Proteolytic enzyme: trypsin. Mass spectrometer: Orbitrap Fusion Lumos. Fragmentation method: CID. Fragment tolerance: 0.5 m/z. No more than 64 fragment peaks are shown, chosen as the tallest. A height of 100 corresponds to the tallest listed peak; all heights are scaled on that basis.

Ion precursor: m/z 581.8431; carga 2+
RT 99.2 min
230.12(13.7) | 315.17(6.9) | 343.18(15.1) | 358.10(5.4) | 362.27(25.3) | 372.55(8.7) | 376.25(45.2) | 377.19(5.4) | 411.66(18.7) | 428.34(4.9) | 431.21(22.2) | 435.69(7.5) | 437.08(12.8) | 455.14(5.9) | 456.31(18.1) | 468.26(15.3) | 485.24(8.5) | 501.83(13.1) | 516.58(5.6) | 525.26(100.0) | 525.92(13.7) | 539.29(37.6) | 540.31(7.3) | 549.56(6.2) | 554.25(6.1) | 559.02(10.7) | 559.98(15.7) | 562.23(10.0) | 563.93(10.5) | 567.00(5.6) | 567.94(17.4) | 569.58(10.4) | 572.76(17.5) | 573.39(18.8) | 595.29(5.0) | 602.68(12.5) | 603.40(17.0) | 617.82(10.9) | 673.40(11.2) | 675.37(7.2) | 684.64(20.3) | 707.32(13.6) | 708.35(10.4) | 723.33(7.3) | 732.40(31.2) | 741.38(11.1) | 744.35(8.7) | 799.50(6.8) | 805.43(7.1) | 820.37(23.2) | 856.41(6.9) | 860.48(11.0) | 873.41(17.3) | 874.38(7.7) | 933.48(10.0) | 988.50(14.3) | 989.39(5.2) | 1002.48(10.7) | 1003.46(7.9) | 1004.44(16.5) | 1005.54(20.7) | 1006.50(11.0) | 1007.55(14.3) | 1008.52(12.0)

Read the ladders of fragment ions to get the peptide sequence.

The precursor m/z of 581.8431 at charge 2+ translates to a neutral mass of 1161.672 Da.

y series, reading in from the C-terminus, initial value water plus a proton (19.018):
y(n) 431.21: +412.19 = a gap, left open
y(n) 707.32: +276.11 = a gap consistent with E + F, or E + M(+15.99), or L/I + Y
y(n) 820.37: +113.05 = L/I
Delta mass, final y ion to intact peptide (MH+): 342.31 = L/I with the terminal +229.16

Beginning at a proton (1.007), read the b ions from the N-terminus:
b1 343.18: +342.17 = L/I with the terminal +229.16
b2 456.31: +113.13 = L/I
b3 603.40: +147.09 = F
b4 732.40: +129.00 = E
b5 860.48: +128.08 = Q
b6 988.50: +128.02 = Q
How far from the last b ion to MH+ minus water? 156.17 = R

It matches [TMT6plex]-LIFEQQR, which is 1161.671 Da by calculation. The masses do not tell L from I, so that choice is not read from the ladders.

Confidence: firm
Assignments: 732.40 [b4], 820.37 [y6], 431.21 [y3], 456.31 [b2], 572.76 [precursor-H2O²⁺], 603.40 [b3], 343.18 [b1], 988.50 [b6], 707.32 [y5], 860.48 [b5], 315.17 [a1], 989.39 [b6 13C], 428.34 [a2]